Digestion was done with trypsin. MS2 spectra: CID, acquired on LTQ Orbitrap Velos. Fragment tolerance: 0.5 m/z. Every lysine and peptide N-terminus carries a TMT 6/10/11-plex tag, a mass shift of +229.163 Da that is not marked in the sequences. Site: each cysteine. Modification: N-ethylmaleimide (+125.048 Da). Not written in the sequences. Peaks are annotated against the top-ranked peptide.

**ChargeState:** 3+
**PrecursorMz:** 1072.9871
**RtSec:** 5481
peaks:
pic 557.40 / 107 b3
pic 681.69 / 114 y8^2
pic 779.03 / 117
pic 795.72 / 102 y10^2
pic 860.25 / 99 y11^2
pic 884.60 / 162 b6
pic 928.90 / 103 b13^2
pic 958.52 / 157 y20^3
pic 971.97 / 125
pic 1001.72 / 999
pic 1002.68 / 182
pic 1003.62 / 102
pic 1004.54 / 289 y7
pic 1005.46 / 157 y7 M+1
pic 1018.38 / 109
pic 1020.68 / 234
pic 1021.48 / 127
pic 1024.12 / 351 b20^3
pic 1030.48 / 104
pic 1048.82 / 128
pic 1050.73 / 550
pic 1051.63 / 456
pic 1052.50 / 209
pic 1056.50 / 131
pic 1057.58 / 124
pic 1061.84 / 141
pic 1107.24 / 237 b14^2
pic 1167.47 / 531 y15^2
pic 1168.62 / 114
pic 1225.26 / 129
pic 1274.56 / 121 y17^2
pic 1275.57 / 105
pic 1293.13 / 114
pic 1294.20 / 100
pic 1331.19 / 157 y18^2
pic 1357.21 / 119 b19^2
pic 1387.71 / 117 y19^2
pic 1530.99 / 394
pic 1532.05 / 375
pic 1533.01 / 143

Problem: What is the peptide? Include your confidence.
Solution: DVIIVDSGKIEVEKPFAIAKE, very high